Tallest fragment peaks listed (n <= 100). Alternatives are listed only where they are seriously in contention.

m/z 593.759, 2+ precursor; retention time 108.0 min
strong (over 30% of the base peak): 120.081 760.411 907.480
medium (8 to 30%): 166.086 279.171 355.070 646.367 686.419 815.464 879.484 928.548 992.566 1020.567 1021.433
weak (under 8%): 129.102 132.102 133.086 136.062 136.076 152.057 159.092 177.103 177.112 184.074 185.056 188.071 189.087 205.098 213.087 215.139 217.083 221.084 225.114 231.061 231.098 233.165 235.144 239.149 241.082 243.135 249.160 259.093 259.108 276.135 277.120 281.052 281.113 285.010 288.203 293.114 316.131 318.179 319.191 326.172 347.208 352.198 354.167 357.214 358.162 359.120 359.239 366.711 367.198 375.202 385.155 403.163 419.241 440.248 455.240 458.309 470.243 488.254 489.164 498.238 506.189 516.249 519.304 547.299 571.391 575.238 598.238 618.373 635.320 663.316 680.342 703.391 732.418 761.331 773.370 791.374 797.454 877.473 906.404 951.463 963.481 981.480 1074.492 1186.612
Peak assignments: y1 (166.086) | y2 (281.113) | b3 (316.131) | b4 (403.163) | b5 (516.249) | b6 (663.316) | b7 (791.374) | b8 (906.404) | b9 (1021.433) | y4-H2O (506.189) | b4-H2O (385.155) | b5-H2O (498.238) | b7-H2O (773.370) | a5 (488.254) | a6 (635.320) | QDD internal (359.120) | imm(F) (120.081)
Peptide: MPSSIFQDDF
ID confidence: 0.99
Backbone bonds with an ion: 7 of 9 | Residues the ladder does not order: M1-S3

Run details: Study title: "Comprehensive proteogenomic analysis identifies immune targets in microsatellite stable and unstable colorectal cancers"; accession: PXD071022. Sample source (organism): Homo sapiens. The peptides were analyzed without enzymatic digestion. MS/MS acquired on Orbitrap Ascend.